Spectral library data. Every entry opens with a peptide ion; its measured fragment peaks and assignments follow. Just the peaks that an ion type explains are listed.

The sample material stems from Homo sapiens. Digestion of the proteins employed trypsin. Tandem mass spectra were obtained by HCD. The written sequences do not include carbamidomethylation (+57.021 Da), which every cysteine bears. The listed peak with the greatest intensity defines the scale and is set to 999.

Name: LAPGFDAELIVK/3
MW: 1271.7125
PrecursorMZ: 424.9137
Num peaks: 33
120.081 558 imm. F
127.087 60 int. PG-CO
129.102 316 y1-H2O
130.087 325 y1-NH3
147.113 604 y1
155.082 666 int. PG
157.134 679 a2
173.094 70 int. AE-CO
185.129 354 b2
199.181 125 int. LI-CO
201.088 104 int. AE
215.139 39 int. EL-CO
227.176 252 int. LI
228.172 79 y2-H2O
243.135 63 int. EL
246.182 753 y2
302.151 298 int. PGF
314.170 74 int. AEL
316.115 86 int. DAE
339.203 106 b4
359.268 403 y3
417.178 999 int. PGFD
429.197 92 int. DAEL
472.349 632 y4
488.217 222 int. PGFDA
544.805 113 y10++
601.393 282 y5
617.258 195 int. PGFDAE
672.432 225 y6
787.456 189 y7
991.547 75 y9
992.556 90 y9 M+1
1272.718 98 p
How sure: 0.99

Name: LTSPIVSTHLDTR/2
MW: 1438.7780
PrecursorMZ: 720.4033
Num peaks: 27
110.072 35 imm. H
175.119 286 y1
183.151 220 int. PI-CO
185.093 59 int. SP
187.145 41 a2
197.129 272 b2-H2O
211.145 270 int. PI
215.139 57 b2
276.168 999 y2
280.165 47 int. SPI-H2O
284.161 125 b3-H2O
298.178 167 int. SPI
310.214 46 int. PIV
391.192 45 y3
464.747 90 y8++
569.817 687 y10++
604.335 75 y11-H2O++
613.335 436 y11++
641.342 152 y5
663.858 67 y12++
711.390 55 p-H2O++
742.383 154 y6
829.418 942 y7
928.487 641 y8
1041.580 76 y9
1138.619 360 y10
1225.670 221 y11
How sure: 0.90

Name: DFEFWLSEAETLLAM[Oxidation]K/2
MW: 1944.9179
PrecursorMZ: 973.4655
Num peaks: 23
147.113 100 y1
159.092 191 imm. W
235.108 819 a2
263.102 728 b2
277.120 135 y2-NH3
294.146 146 y2
301.186 115 y3-CH4SO
334.155 151 int. FW
365.186 450 y3
392.145 999 b3
414.272 108 y4-CH4SO
478.267 161 y4
539.213 370 b4
692.398 123 y6
821.448 116 y7
892.485 111 y8
1044.556 172 y10-CH4SO
1108.551 555 y10
1157.643 136 y11-CH4SO
1221.636 270 y11
1222.643 284 y11 M+1
1343.718 99 y12-CH4SO
1407.719 110 y12
How sure: 0.99